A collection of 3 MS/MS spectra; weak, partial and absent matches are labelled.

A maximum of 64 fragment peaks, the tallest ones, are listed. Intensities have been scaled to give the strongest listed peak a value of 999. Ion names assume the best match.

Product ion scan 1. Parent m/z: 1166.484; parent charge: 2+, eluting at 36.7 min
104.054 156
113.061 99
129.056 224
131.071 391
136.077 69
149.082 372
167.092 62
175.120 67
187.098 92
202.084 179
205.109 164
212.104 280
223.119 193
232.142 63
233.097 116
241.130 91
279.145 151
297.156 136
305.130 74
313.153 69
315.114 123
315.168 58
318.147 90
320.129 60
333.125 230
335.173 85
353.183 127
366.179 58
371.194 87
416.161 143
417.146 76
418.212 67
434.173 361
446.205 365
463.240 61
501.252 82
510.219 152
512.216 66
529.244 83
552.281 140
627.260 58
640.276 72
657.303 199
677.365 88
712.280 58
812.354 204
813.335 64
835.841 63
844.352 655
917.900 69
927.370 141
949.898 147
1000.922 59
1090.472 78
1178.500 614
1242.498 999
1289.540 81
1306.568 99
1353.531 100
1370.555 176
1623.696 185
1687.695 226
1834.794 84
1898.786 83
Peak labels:
175.120 y1 +R
232.142 y2 +G
510.219 y4 +MM[Oxidation]
712.280 y6 +SD
813.335 y7 +T
927.370 y8 +N
1242.498 y11 +PSM
1370.555 y12 +Q
1687.695 y15 +PGY
844.352 y15^2+
1898.786 y17 +PN
949.898 y17^2+
202.084 b2 +NS
333.125 b3 +M
434.173 b4 +T
1090.472 b10
1178.500 y11-64
1306.568 y12-64
1353.531 y12-17
1623.696 y15-64
812.354 y15-64^2+
835.841 y15-17^2+
1834.794 y17-64
917.900 y17-64^2+
315.114 b3-18
416.161 b4-18
417.146 b4-17
627.260 b6-18
305.130 a3
212.104 PN internal
233.097 MT internal
313.153 TPN internal
318.147 PGY internal
320.129 SMT internal
366.179 PNPG internal
446.205 PGYQ internal
529.244 PNPGY internal
657.303 PNPGYQ internal
104.054 immonium M
136.077 immonium Y
Candidate: NSMTPNPGYQPSMNTSDMM[Oxidation]GR
Confidence: 0.55
Not ruled out: NSMTPNPGYQPSMNTSDM[Oxidation]MGR, probability 0.45
The peaks do not settle the modification site.

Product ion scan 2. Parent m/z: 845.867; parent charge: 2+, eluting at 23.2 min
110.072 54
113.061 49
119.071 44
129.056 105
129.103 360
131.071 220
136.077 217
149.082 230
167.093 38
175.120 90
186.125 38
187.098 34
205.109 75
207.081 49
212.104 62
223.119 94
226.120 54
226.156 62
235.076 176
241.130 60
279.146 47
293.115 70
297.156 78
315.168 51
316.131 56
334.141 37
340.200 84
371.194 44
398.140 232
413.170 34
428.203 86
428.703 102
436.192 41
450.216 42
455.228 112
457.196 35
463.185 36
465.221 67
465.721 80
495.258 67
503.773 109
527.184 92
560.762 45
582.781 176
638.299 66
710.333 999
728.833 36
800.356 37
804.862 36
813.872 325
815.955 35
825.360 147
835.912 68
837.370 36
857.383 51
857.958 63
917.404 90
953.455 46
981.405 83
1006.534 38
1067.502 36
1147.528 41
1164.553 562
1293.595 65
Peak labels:
175.120 y1 +R
450.216 y4 +GSM
710.333 y6 +PY
825.360 y7 +D
953.455 y8 +K
1067.502 y9 +N
1164.553 y10 +P
582.781 y10^2+
1293.595 y11 +E
728.833 y12^2+ +Y
235.076 b2 +M[Oxidation]S
398.140 b3 +Y
527.184 b4 +E
981.405 b8
1147.528 y10-17
638.299 y11-18^2+
334.141 b3-64
463.185 b4-64
917.404 b8-64
207.081 a2
813.872 precursor-64^2+
212.104 PN internal
293.115 YE internal
340.200 PNK internal
455.228 PNKD internal
136.077 immonium Y
Candidate: M[Oxidation]SYEPNKDPYGSMR
Confidence: 0.99

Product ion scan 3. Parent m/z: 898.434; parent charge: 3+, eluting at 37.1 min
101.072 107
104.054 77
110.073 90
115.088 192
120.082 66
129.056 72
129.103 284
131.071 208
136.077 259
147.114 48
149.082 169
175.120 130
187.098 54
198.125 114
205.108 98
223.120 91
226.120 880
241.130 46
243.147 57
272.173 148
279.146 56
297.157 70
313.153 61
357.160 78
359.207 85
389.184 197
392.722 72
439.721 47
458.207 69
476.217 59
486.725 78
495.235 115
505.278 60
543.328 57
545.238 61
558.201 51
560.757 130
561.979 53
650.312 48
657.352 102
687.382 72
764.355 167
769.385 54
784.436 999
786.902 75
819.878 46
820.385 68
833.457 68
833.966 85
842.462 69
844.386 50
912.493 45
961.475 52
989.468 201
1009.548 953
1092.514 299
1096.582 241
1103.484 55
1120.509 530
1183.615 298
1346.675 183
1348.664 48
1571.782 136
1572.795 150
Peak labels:
175.120 y1 +R
272.173 y2 +P
359.207 y3 +S
543.328 y5 +AL
687.382 y7 +GS
784.436 y8 +P
392.722 y8^2+
912.493 y9 +Q
1009.548 y10 +P
505.278 y10^2+
1096.582 y11 +S
1183.615 y12 +S
1346.675 y13 +Y
1571.782 y15 +PQ
313.153 SPQ internal
389.184 PQY internal
476.217 PQYS internal
101.072 immonium Q
104.054 immonium M
136.077 immonium Y
1572.795 y15 isotope
Candidate: GYMQRNPQM[Oxidation]PQYSSPQPGSALSPR
Confidence: 0.60
Not ruled out: GYM[Oxidation]QRNPQMPQYSSPQPGSALSPR, probability 0.35
The peaks do not settle the modification site.

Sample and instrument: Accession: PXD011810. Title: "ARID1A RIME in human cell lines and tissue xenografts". Organism of origin: Homo sapiens. Experimental condition: treatment: BRG1 immunoprecipitation; extract: chromatin-bound proteins (RIME); method: Q Exactive HF, data-dependent MS2, label-free. Digestion: trypsin. Fragment ions were generated by HCD.